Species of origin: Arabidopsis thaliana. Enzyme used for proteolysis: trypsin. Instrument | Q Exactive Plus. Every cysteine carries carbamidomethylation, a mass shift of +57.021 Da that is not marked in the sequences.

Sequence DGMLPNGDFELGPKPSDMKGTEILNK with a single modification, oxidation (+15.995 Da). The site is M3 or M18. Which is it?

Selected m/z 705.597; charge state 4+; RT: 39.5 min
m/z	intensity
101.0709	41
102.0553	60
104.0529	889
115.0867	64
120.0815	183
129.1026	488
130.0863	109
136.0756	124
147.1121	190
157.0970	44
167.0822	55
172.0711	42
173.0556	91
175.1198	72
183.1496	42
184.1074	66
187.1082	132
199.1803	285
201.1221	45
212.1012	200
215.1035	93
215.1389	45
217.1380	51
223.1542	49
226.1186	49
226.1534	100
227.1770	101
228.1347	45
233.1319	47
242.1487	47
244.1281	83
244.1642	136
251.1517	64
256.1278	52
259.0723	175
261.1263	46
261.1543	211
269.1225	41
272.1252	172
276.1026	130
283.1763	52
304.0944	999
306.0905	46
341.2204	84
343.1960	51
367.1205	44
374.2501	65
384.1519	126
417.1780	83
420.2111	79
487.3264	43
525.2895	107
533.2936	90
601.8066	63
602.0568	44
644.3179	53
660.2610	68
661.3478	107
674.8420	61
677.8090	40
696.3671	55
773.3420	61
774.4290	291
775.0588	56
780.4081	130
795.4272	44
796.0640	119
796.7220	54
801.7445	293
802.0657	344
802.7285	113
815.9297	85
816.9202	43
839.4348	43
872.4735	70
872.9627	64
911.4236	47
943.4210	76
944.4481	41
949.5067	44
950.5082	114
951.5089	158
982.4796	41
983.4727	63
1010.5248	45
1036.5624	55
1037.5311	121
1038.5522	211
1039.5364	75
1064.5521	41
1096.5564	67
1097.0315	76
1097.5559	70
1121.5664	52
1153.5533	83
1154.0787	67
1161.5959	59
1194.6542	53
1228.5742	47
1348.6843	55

It sits on M18: DGMLPNGDFELGPKPSDM(ox)KGTEILNK. The signal assigned to b(3) at 304.0944, y(9)(2+) at 525.2895 and y(22)(3+) at 801.7445 is compatible with M18 and not with M3.

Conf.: 99%
Interpreted peaks: 102.0553 is Imm-E; 104.0529 is Imm-M; 120.0815 is Imm-F; 129.1026 is y(1)-18; 130.0863 is y(1)-17; 147.1121 is y(1); 173.0556 is b(2); 244.1281 is y(2)-17; 244.1642 is y(4)(2+); 261.1543 is y(2); 269.1225 is int. PNG; 276.1026 is a(3); 283.1763 is int. GPK; 304.0944 is b(3); 341.2204 is int. ILN; 384.1519 is int. PNGD; 417.1780 is b(4); 487.3264 is y(4); 525.2895 is y(9)(2+); 660.2610 is int. PNGDFE; 674.8420 is y(12)(2+); 774.4290 is y(7); 801.7445 is y(22)(3+); 815.9297 is y(15)(2+); 839.4348 is y(23)(3+); 872.4735 is y(16)(2+); 1010.5248 is y(18)(2+); 1064.5521 is y(20)-64(2+); 1096.5564 is y(20)(2+); 1121.5664 is y(21)-64(2+); 1153.5533 is y(21)(2+); 1348.6843 is y(12)